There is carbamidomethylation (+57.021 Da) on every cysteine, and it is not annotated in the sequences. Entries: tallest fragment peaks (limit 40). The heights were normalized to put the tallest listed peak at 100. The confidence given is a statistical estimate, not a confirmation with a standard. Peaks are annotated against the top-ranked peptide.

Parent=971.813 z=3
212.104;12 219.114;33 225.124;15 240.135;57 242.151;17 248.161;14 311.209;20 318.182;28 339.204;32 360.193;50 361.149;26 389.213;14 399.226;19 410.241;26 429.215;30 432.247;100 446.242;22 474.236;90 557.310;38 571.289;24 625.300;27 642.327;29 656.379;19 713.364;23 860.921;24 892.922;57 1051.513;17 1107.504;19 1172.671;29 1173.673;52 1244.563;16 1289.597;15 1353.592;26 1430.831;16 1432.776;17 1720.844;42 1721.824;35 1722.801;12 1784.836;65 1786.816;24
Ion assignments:
y2 248.16
y4 432.25
y10 1107.50
y11 1244.56
y16 1784.84
y16++ 892.92
y19++ 1051.51
b3 360.19
b4 474.24
b5 571.29
b6 642.33
b7 713.36
y16-CH4SO 1720.84
y16-CH4SO++ 860.92
b6-NH3 625.30
a4 446.24
internal NP 212.10
internal AF 219.11
internal PAA 240.14
internal AAV 242.15
internal VAF 318.18
internal PAAV 339.20
internal PAAVA 410.24
internal PAAVAF 557.31
Candidates: {"(+26.02)-IGYNPAAVAFVPISGWHGDNM(+15.99)LEPSTK": "possible, 40%"}

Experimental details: The sample under study is from Bombyx mori. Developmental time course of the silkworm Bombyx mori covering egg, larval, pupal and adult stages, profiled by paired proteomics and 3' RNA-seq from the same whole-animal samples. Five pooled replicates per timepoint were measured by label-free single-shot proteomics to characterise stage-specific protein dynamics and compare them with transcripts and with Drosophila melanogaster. The sample: material: whole animal; time: pupa, day 3 post-pupation; stage: pupa. The peptides result from digestion with trypsin. MS instrument: Orbitrap Exploris 480 | fragmentation: HCD.